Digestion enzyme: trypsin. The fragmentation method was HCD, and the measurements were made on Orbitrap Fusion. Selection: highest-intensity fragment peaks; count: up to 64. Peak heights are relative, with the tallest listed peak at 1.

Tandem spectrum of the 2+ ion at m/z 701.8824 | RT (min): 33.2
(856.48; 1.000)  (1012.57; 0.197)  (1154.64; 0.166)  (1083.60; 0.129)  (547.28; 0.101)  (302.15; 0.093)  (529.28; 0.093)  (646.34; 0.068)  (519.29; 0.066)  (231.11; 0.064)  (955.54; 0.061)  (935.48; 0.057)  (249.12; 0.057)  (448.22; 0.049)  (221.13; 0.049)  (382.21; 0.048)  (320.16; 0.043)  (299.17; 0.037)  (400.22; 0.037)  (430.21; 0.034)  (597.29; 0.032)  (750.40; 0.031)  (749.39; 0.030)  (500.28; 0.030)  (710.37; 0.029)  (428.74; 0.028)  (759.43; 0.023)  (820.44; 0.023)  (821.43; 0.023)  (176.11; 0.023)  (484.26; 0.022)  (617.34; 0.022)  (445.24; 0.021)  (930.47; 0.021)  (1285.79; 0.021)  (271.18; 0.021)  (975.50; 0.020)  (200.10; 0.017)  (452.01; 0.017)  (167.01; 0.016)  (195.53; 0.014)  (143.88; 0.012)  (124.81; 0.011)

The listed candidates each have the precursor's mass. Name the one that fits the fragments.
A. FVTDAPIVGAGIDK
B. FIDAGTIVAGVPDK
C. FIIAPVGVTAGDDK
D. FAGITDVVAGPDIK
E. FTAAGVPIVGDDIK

Answer: E
Matching b and y ions: 0 for A, 0 for B, 0 for C, 0 for D and 12 for E.

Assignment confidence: confident
Peaks accounted for: internal AAG 200.10, a2+ 221.13, b2-H2O+ 231.11, b2+ 249.12, internal AAGV 299.17, b3-H2O+ 302.15, b3+ 320.16, y8++ 428.74, b5-H2O+ 430.21, b5+ 448.22, a6+ 519.29, b6-H2O+ 529.28, b6+ 547.28, y6+ 646.34, y7+ 759.43, b9+ 856.48, y9+ 955.54, y10+ 1012.57, y11+ 1083.60, y12+ 1154.64